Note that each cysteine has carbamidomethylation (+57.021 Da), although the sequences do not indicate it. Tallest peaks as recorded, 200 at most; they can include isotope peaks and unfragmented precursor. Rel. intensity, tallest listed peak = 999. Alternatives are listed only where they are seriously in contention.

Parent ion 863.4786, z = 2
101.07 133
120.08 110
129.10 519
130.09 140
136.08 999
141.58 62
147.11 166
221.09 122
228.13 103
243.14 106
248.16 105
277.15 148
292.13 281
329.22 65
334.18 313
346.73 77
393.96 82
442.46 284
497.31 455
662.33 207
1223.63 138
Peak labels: 120.08 (imm. F), 129.10 (y1-H2O), 130.09 (y1-NH3), 136.08 (imm. Y), 147.11 (y1), 248.16 (y2), 329.22 (b3), 497.31 (b5)
Rank 1: KISPAYFDTGVSVLTK
Assignment confidence: 90%
Modifications: none | Precursor mass error: +4.5 ppm | Measured neutral mass: 1724.943 Da | Order taken from the database: K1-S3, P4-A5, Y6-L14

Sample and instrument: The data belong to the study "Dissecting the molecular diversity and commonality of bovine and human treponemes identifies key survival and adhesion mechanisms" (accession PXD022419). Peptides were generated by digestion with trypsin. Instrument of acquisition: Q Exactive.